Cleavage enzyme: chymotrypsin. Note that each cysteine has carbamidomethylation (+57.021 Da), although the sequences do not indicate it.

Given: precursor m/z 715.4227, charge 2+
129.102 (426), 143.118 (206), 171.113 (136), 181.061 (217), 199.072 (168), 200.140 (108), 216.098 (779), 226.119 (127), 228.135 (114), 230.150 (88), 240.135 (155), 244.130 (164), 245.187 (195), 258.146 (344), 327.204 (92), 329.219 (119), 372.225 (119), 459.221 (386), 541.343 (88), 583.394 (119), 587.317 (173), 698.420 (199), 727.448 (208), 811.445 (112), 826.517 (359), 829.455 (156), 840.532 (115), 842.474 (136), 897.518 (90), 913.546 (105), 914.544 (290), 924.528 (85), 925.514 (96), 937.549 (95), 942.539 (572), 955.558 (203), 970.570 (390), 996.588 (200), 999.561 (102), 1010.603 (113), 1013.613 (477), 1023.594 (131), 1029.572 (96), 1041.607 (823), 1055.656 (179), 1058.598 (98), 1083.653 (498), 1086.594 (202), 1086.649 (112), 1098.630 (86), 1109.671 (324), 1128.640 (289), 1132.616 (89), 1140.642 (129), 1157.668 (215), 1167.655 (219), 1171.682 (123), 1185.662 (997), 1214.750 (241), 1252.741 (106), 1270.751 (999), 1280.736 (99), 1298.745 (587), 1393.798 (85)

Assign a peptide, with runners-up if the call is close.
SQKDKKNLVSGIL
How sure: confident

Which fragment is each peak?
  143.118 internal GI-CO
  171.113 internal GI
  199.072 b2-NH3
  200.140 internal NL-CO
  216.098 b2
  228.135 internal NL
  240.135 internal SGI-H2O
  244.130 internal KD
  245.187 y2
  258.146 internal SGI
  327.204 internal NLV
  372.225 internal KDK
  459.221 b4
  587.317 b5
  811.445 b7-H2O
  829.455 b7
  914.544 a8
  924.528 b8-H2O
  925.514 b8-NH3
  942.539 b8
  1013.613 a9
  1023.594 b9-H2O
  1041.607 b9
  1086.649 y10
  1128.640 b10
  1157.668 a11
  1167.655 b11-H2O
  1185.662 b11
  1214.750 y11
  1270.751 a12
  1280.736 b12-H2O
  1298.745 b12

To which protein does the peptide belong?
Glutamate dehydrogenase (gdh-1, Q23621), residues 72 to 84.

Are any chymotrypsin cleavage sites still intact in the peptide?
Missed cleavages: 1; C-terminal to L8.